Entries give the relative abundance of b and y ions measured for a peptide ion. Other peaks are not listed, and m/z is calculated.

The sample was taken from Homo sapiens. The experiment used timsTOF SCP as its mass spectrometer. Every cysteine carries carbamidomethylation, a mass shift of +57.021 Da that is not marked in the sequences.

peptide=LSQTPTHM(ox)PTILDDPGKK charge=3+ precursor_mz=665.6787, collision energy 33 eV
429.282 ... 686 [y4]
430.230 ... 816 [b4]
544.309 ... 679 [y5]
555.766 ... 915 [b10++]
684.353 ... 831 [y12++]
734.877 ... 724 [y13++]
765.389 ... 618 [b7]
772.420 ... 557 [y7]
783.403 ... 526 [y14++]
833.927 ... 747 [y15++]
912.424 ... 999 [b8]
941.472 ... 923 [y17++]
986.552 ... 579 [y9]
1223.609 ... 519 [b11]

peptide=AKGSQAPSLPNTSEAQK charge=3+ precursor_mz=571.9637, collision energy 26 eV
200.139 ... 382 [b2]
344.193 ... 340 [b4]
346.208 ... 300 [y3]
364.190 ... 184 [b8++]
420.732 ... 277 [b9++]
437.717 ... 999 [y8++]
469.259 ... 484 [b10++]
472.251 ... 260 [b5]
494.259 ... 289 [y9++]
543.289 ... 325 [b6]
562.283 ... 218 [y5]
586.301 ... 379 [y11++]
640.341 ... 207 [b7]
663.331 ... 269 [y6]
727.373 ... 478 [b8]
777.374 ... 127 [y7]
784.389 ... 204 [b16++]
840.457 ... 235 [b9]
874.427 ... 167 [y8]
987.511 ... 51 [y9]

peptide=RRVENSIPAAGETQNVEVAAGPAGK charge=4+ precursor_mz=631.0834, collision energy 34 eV
335.698 ... 566 [y8++]
371.701 ... 235 [b6++]
372.224 ... 611 [y4]
412.278 ... 439 [b3]
428.243 ... 414 [b7++]
429.246 ... 713 [y5]
500.283 ... 496 [y6]
547.807 ... 331 [b10++]
571.320 ... 503 [y7]
576.318 ... 585 [b11++]
640.839 ... 414 [b12++]
670.388 ... 401 [y8]
691.363 ... 999 [b13++]
755.392 ... 675 [b14++]
799.431 ... 414 [y9]
812.414 ... 763 [b15++]
976.003 ... 681 [b18++]
1012.542 ... 445 [y11]

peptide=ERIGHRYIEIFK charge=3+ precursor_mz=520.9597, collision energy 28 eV
294.181 ... 443 [y2]
325.200 ... 423 [y5++]
375.212 ... 834 [b6++]
407.265 ... 999 [y3]
456.257 ... 721 [b4]
513.286 ... 774 [b8++]
577.807 ... 761 [b9++]
581.822 ... 437 [y9++]
634.349 ... 609 [b10++]
649.392 ... 681 [y5]
707.883 ... 390 [b11++]
749.417 ... 337 [b6]

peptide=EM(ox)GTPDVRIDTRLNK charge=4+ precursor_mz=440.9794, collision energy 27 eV
374.240 ... 674 [y3]
508.247 ... 539 [b9++]
530.341 ... 769 [y4]
557.838 ... 809 [y9++]
615.352 ... 999 [y10++]
631.389 ... 547 [y5]
663.878 ... 975 [y11++]
746.416 ... 563 [y6]

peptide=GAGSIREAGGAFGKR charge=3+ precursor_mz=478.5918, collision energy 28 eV
360.235 ... 948 [y3]
507.304 ... 999 [y4]
578.341 ... 410 [y5]
624.844 ... 871 [y12++]
635.362 ... 448 [y6]
653.355 ... 679 [y13++]
692.384 ... 295 [y7]
856.427 ... 563 [b10]
927.464 ... 756 [b11]

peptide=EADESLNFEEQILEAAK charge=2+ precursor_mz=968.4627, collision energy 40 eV
289.187 ... 955 [y3]
418.230 ... 874 [y4]
531.314 ... 999 [y5]
532.189 ... 696 [b5]
645.273 ... 598 [b6]
759.316 ... 357 [b7]
772.456 ... 883 [y7]
901.499 ... 919 [y8]
906.384 ... 669 [b8]
1030.542 ... 633 [y9]
1035.427 ... 500 [b9]
1177.610 ... 598 [y10]
1404.737 ... 268 [y12]
1518.696 ... 294 [b13]

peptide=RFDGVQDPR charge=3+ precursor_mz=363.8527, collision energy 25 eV
272.172 ... 999 [y2]
304.177 ... 159 [b2]
387.199 ... 328 [y3]
419.204 ... 738 [b3]
458.220 ... 331 [b8++]
476.225 ... 840 [b4]
515.257 ... 283 [y4]
575.294 ... 70 [b5]